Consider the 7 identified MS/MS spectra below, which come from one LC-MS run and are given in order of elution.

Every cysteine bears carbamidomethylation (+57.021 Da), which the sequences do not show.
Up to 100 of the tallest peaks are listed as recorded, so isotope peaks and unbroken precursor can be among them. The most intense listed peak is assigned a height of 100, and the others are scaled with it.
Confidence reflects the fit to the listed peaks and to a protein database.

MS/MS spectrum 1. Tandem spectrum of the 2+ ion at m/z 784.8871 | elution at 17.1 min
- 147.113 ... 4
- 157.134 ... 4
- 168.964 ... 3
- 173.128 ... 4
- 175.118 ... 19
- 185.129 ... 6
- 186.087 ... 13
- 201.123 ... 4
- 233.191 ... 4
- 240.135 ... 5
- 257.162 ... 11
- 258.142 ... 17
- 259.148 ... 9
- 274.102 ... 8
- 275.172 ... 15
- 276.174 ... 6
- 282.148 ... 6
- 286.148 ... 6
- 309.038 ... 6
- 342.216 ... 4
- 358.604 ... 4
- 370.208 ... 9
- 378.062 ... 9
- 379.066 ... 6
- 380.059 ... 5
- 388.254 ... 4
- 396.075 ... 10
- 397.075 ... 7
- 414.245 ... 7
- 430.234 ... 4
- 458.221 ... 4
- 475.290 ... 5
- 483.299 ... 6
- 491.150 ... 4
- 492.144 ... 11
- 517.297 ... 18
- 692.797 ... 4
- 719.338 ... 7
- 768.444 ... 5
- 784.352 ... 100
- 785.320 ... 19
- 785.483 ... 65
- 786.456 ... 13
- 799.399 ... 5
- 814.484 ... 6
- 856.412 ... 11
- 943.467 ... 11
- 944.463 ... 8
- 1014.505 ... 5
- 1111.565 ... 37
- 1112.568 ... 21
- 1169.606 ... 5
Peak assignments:
157.134 → a2
175.118 → y1
185.129 → b2
274.102 → int(SGE)
430.234 → y4
458.221 → b5
719.338 → y16-H2O++
799.399 → y8
856.412 → y9
943.467 → y10
944.463 → y10 isotope
1014.505 → y11
1111.565 → y12
1112.568 → y12 isotope
Peptide matches:
1. LASGEPASGPASNSPAR - 0.99
Calculated mass: 1567.7590 Da

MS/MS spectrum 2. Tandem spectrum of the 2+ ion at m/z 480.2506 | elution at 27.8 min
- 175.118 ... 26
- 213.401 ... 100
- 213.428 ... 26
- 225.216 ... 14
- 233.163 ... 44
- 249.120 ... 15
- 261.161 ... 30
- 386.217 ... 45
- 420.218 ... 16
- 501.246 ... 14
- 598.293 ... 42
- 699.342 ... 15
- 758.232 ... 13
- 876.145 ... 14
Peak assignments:
175.118 → y1
233.163 → a2
261.161 → b2
386.217 → y4
501.246 → y5
598.293 → y6
699.342 → y7
Peptide matches:
1. LFTPDGPGR - 0.99
Calculated mass: 958.4872 Da

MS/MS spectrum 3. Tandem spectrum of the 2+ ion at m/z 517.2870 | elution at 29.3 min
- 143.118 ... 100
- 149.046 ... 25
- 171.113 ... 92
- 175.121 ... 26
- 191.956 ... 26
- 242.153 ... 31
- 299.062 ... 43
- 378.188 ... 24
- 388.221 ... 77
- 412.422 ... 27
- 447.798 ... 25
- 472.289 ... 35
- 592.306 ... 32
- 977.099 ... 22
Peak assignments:
143.118 → a2
171.113 → b2
242.153 → b3
388.221 → y4
592.306 → y6
Peptide matches:
1. VAAVTGFPSGK - 0.90
Calculated mass: 1032.5604 Da

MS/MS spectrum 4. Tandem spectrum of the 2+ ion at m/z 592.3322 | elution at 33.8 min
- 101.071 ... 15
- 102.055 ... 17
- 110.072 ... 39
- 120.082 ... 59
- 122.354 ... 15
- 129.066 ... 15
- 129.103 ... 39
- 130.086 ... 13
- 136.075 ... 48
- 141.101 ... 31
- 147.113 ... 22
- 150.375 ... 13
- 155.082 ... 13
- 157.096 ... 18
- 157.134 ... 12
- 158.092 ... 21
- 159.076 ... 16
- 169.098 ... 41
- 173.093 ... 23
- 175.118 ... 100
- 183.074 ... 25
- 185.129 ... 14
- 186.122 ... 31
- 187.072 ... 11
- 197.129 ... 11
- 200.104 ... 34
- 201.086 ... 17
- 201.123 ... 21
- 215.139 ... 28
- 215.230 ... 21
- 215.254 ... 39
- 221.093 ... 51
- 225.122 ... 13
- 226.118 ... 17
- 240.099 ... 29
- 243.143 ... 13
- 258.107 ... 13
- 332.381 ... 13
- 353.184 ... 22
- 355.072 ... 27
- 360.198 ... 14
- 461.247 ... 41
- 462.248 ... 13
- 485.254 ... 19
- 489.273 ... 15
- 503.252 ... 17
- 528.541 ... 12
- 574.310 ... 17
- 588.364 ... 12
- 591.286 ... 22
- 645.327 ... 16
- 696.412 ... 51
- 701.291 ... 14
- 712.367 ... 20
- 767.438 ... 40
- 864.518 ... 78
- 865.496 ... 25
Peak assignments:
110.072 → immonium H
136.075 → immonium Y
158.092 → y1-NH3
175.118 → y1
221.093 → b2
696.412 → y6
767.438 → y7
864.518 → y8
Peptide matches:
1. YGVPASALLHR - 0.98
Calculated mass: 1182.6509 Da

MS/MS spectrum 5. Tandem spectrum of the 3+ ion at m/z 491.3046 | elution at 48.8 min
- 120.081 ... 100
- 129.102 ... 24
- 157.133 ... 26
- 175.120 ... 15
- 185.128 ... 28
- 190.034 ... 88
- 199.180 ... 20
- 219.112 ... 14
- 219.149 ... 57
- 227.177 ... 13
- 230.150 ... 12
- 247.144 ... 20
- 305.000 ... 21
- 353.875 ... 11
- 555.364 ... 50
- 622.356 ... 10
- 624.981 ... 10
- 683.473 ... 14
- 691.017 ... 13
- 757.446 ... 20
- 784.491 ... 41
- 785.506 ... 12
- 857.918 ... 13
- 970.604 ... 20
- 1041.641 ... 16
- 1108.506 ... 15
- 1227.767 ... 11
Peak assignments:
120.081 → immonium F
157.133 → int(AL-CO)
175.120 → y1
185.128 → int(AL)
219.112 → int(FA)
219.149 → a2
230.150 → int(TK)
247.144 → b2
555.364 → y5
784.491 → y7
970.604 → y9
1041.641 → y10
Peptide matches:
1. VFALASVTKPLVAR - 0.90
Calculated mass: 1470.8922 Da

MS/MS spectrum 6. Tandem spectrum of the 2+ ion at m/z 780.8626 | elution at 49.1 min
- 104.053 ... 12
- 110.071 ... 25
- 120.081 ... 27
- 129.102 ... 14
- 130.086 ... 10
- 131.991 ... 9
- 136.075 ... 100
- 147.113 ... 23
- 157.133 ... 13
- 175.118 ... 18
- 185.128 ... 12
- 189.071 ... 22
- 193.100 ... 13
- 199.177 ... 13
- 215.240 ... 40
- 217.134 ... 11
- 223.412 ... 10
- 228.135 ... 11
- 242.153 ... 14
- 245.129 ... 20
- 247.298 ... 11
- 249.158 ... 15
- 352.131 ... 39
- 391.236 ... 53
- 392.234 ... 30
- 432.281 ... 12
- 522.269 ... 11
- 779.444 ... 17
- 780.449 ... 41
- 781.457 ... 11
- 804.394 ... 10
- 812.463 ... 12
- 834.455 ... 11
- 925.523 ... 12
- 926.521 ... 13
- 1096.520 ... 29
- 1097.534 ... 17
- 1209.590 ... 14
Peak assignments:
104.053 → immonium M
120.081 → immonium F
129.102 → y1-H2O
130.086 → y1-NH3
136.075 → immonium Y
147.113 → y1
157.133 → int(LA-CO)
185.128 → int(LA)
189.071 → b2
352.131 → b3
432.281 → y4
1096.520 → y9
1209.590 → y10
Peptide matches:
1. MGYIDCNQFTLAK - 0.90
Calculated mass: 1559.7112 Da

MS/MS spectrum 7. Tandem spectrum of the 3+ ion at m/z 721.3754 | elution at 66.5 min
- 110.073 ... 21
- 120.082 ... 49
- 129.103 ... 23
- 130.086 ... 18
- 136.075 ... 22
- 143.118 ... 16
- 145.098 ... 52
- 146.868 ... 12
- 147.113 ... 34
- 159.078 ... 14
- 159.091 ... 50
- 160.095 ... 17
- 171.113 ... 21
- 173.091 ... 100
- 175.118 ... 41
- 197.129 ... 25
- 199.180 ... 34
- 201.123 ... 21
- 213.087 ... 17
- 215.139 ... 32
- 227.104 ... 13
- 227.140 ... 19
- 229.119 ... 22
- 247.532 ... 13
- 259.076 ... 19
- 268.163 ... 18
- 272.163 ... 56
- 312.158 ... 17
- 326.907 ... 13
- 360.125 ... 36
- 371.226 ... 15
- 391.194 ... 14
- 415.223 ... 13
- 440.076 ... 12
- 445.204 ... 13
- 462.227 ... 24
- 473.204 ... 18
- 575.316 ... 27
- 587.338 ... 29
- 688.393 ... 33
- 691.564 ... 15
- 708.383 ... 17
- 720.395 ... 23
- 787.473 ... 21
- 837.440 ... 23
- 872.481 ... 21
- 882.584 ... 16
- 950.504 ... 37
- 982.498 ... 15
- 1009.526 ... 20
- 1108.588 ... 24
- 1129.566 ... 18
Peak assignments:
175.118 → y1
197.129 → b2-H2O
215.139 → b2
268.163 → b3-H2O
391.194 → y3
445.204 → y4-NH3
462.227 → y4
575.316 → y5
688.393 → y6
787.473 → y7
Peptide matches:
1. LTAAMASQISDGASAVLLASER - 0.90
Calculated mass: 2161.1049 Da

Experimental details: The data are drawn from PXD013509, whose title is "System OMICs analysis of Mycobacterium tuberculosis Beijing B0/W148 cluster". Sample from Mycobacterium tuberculosis. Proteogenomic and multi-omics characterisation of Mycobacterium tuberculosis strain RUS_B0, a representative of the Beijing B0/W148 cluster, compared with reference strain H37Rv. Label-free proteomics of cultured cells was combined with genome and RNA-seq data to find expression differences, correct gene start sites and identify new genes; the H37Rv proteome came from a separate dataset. Recorded for this sample: material: cells; medium: Middlebrook 7H9 with OADC; extract: whole-cell lysate, in-gel trypsin digest. The digesting enzyme was trypsin. The mass spectrometer used for acquisition was Q Exactive.